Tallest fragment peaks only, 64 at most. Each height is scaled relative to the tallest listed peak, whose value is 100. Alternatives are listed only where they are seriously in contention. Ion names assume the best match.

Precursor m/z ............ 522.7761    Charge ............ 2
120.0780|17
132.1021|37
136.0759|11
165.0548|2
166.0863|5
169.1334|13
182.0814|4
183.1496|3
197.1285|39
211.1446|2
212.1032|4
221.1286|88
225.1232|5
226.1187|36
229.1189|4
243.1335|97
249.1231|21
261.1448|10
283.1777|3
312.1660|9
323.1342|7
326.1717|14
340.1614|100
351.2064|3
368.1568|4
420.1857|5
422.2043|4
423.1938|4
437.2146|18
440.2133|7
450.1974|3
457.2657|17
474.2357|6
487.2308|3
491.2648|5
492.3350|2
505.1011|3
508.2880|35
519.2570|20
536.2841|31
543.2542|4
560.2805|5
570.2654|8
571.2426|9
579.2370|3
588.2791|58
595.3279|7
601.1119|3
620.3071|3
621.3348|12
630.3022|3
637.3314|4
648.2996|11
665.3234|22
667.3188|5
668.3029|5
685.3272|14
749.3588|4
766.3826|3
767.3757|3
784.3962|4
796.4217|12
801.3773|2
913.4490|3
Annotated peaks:
| m/z | ion |
|---|---|
| 132.1021 | y1 |
| 169.1334 | int(PV-CO) |
| 197.1285 | int(PV) |
| 212.1032 | int(NP) |
| 221.1286 | a2 |
| 226.1187 | int(PQ) |
| 229.1189 | int(VE) |
| 243.1335 | y2-H2O |
| 249.1231 | b2 |
| 261.1448 | y2 |
| 326.1717 | int(PVE) |
| 340.1614 | int(PQN) |
| 437.2146 | int(PQNP) |
| 440.2133 | int(NPVE) |
| 457.2657 | y4 |
| 474.2357 | b4 |
| 487.2308 | int(FPQN) |
| 536.2841 | int(PQNPV) |
| 560.2805 | a5 |
| 570.2654 | b5-H2O |
| 588.2791 | b5 |
| 665.3234 | int(PQNPVE) |
| 667.3188 | b6-H2O |
| 668.3029 | b6-NH3 |
| 685.3272 | b6 |
| 766.3826 | b7-H2O |
| 767.3757 | b7-NH3 |
| 784.3962 | b7 |
| 796.4217 | y7 |
| 913.4490 | b8 |
Best candidate: TFPQNPVEL
ID confidence: firm, 99%
Formula: C48H73N11O15 | Theoretical neutral mass: 1043.5288 Da | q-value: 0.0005 | From protein: Microtubule-actin cross-linking factor 1, isoforms 1/2/3/4/5 (MACF1, Q9UPN3) | Protein positions: 341-349 | Order not fixed by the main ion series: T1-F2, P3-Q4

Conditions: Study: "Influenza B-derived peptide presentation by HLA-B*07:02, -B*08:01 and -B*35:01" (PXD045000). Sample species: Homo sapiens. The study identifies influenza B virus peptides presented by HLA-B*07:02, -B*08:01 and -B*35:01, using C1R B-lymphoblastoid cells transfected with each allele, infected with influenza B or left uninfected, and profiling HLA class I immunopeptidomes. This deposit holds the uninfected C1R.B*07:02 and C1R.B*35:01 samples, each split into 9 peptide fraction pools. The sample: strain: C1R.B*35:01; material: B-lymphoblastoid cells; genotype: transfected with HLA-B*35:01; treatment: uninfected; extract: HLA class I peptides immunopurified with W6/32 antibody; fraction: pool 2. The peptides were analyzed without enzymatic digestion. Spectrometer: Q Exactive.